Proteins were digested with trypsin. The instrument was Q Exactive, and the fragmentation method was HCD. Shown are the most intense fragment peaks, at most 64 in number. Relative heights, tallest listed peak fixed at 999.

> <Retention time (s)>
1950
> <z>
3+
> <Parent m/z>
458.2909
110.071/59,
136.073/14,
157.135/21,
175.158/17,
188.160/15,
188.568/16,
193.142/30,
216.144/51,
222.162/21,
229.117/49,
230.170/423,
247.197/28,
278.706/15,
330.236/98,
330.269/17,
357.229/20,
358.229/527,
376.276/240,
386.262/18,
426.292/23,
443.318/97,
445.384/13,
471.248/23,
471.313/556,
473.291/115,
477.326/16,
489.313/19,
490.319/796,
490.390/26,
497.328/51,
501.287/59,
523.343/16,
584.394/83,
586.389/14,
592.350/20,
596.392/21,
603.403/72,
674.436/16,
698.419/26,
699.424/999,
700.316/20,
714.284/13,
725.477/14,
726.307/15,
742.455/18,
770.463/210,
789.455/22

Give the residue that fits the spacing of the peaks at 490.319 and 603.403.
The step is 113.084; leucine or isoleucine (L/I) has residue mass 113.084 and matches it.

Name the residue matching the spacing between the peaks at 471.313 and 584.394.
The gap is 113.081, which matches leucine or isoleucine (L/I), residue mass 113.084.

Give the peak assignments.
y1: 376.276
y2: 490.319
y3: 603.403
y4: 674.436
b1: 358.229
b2: 471.313
b3: 584.394
b4: 699.424
b5: 770.463
y2-NH3: 473.291
a1: 330.236
a2: 443.318
int(ID): 229.117
intact tag: 230.170

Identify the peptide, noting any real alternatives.
* (tmt)-QIIDAINK(tmt) - high, 99%

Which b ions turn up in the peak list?
b1, b2, b3, b4 and b5.

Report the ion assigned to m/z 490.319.
The ion observed at m/z 490.319 is y2. It represents the last 2 residues (NK), charge 1+.

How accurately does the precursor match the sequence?
Taking 458.2903 as the calculated m/z, the error equals +1.3 ppm.